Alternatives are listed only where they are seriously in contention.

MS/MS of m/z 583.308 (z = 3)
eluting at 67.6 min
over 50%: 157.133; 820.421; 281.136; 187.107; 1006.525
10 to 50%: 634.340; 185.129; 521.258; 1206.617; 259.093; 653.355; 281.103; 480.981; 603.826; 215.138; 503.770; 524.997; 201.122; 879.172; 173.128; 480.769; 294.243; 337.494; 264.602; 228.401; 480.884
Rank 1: ALEEVSLK(+58.01)WIDTASK, moderate
Marked peaks: {"a2": 157.13, "internal SL-CO": 173.13, "b2": 185.13, "internal VS": 187.11, "internal SL": 201.12, "internal EE": 259.09, "y8 2+": 503.77, "y5": 521.26, "y10 2+": 603.83, "y6": 634.34, "y11 2+": 653.36, "y7": 820.42, "y8": 1006.53, "y10": 1206.62}

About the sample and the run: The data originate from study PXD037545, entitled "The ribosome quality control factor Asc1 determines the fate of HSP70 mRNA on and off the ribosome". Sample source (organism): Saccharomyces cerevisiae. Asc1-3xFLAG yeast in YPD at 25°C, heat shocked 1 h at 42°C; glass-bead lysis; anti-FLAG M2 bead IP; in-gel trypsin digest; C18 nanoLC with 2-35% acetonitrile gradient; Orbitrap Fusion MS/MS. Recorded for this sample: strain: BY4741; material: cell lysate; genotype: Asc1-3xFLAG tagged; treatment: heat shock 42°C; time: 1 h; medium: YPD; extract: anti-FLAG immunoprecipitation. Digestion: trypsin. Instrument | Orbitrap Fusion.